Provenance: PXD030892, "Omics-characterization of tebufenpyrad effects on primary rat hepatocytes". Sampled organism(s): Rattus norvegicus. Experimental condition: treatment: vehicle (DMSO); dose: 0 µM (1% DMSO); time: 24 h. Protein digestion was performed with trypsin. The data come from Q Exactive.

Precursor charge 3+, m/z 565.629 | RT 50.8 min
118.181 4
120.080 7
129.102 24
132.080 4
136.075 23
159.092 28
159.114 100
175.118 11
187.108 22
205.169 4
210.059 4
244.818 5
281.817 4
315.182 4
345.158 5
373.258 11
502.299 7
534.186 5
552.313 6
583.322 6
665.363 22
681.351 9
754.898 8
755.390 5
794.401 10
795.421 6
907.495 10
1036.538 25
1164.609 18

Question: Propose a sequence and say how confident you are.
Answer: SVTGWKEIEYEVVR
ID confidence: firm, 99%

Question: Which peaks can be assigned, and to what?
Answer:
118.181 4 ?
120.080 7 ?
129.102 24 ?
132.080 4 ?
136.075 23 Y immonium
159.092 28 W immonium
159.114 100 a2
175.118 11 y1
187.108 22 b2
205.169 4 ?
210.059 4 ?
244.818 5 ?
281.817 4 ?
315.182 4 int WK
345.158 5 int TGW
373.258 11 y3
502.299 7 y4
534.186 5 ?
552.313 6 ?
583.322 6 ?
665.363 22 y5
681.351 9 ?
754.898 8 y12 2+
755.390 5 ?
794.401 10 y6
795.421 6 y13-H2O 2+
907.495 10 y7
1036.538 25 y8
1164.609 18 y9

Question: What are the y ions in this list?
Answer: y1, y3, y4, y5, y6, y7, y8, y9 and y12.

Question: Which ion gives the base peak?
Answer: That's a2 at m/z 159.114, in other words the first 2 residues (SV), charge 1+, minus CO.

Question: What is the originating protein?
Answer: Carbamoyl-phosphate synthase [ammonia], mitochondrial (Cps1, P07756), residues 625 to 638.